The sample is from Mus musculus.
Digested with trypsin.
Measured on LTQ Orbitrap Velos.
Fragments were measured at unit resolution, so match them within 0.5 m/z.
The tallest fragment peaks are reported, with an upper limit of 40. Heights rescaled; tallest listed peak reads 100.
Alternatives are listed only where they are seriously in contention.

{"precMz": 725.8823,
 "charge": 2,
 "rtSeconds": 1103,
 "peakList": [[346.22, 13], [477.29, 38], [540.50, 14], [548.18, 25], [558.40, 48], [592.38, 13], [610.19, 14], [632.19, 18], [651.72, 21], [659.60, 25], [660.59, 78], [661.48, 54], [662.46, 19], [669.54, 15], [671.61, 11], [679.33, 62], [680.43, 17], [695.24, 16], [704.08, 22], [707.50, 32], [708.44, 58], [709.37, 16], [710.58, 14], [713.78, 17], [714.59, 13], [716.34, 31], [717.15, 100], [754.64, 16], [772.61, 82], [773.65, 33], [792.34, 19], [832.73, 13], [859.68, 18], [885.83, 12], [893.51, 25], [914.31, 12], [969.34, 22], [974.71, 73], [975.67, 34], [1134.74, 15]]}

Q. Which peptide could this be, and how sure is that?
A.
- TSKKITISDC[+57.0215]GQL [high, 99%]

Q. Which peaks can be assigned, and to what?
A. y4 = 477.29 | b5-H2O = 540.50 | b5 = 558.40 | y5 = 592.38 | y11²⁺ = 632.19 | b6 = 659.60 | b12²⁺ = 660.59 | y6 = 679.33 | y6 iso1 = 680.43 | precursor-H2O²⁺ = 717.15 | b7-H2O = 754.64 | b7 = 772.61 | b7 iso1 = 773.65 | y7 = 792.34 | b8 = 859.68 | y8 = 893.51 | b9 = 974.71 | b9 iso1 = 975.67 | y10 or b10 = 1134.74

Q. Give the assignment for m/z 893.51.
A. The peak at m/z 893.51 is the ion y8, which here means the last 8 residues (TISDCGQL), charge 1+.

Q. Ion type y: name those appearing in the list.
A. y4, y5, y6, y7, y8 and y11.

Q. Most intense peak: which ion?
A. For m/z 717.15, the assignment is precursor-H2O²⁺: the whole peptide after loss of water.